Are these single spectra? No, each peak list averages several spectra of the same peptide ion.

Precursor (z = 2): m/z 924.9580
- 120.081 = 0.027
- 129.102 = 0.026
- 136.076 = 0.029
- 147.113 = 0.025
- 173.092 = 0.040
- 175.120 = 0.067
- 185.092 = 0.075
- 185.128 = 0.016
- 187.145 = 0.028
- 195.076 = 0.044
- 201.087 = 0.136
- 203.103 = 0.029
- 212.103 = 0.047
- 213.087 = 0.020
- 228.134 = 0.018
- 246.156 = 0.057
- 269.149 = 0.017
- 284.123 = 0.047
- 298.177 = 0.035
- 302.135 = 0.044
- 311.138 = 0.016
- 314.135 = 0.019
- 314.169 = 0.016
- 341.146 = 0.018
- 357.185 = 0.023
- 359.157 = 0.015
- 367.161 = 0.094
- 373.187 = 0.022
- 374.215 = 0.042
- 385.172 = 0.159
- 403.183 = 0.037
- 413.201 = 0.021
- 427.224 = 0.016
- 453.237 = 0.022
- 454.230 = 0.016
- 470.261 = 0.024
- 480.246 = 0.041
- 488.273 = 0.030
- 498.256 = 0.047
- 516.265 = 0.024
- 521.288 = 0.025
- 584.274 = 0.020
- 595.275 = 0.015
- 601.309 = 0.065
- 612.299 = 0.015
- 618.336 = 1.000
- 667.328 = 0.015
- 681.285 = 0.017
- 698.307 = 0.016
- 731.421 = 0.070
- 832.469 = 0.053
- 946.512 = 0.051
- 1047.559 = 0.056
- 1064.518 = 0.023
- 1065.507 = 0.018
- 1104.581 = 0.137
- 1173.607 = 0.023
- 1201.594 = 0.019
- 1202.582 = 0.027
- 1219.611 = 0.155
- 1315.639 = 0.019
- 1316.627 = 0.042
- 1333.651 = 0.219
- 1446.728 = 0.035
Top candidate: AETTLNN[Deamidated]GTNTIPFQAR
Certainty: 0.99
Modifications: deamidation on N7 | Chemical formula: C78H125N23O29 | Stretches of unproven order: A1-E2
Fragment annotation:
| m/z | ion |
|---|---|
| 175.120 | y1 |
| 246.156 | y2 |
| 374.215 | y3 |
| 521.288 | y4 |
| 618.336 | y5 |
| 731.421 | y6 |
| 832.469 | y7 |
| 946.512 | y8 |
| 1047.559 | y9 |
| 1104.581 | y10 |
| 1219.611 | y11 |
| 1333.651 | y12 |
| 667.328 | y12++ |
| 1446.728 | y13 |
| 201.087 | b2 |
| 302.135 | b3 |
| 403.183 | b4 |
| 516.265 | b5 |
| 357.185 | y3-NH3 |
| 601.309 | y5-NH3 |
| 1201.594 | y11-H2O |
| 1202.582 | y11-NH3 |
| 1315.639 | y12-H2O |
| 1316.627 | y12-NH3 |
| 284.123 | b3-H2O |
| 385.172 | b4-H2O |
| 498.256 | b5-H2O |
| 612.299 | b6-H2O |
| 173.092 | a2 |
| 488.273 | a5 |
| 185.092 | int. TT-H2O |
| 203.103 | int. TT |
| 228.134 | int. LN |
| 373.187 | int. PFQ |
| 120.081 | imm(F) |

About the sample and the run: The analysed material came from Escherichia coli. Note that fragmentation was by HCD.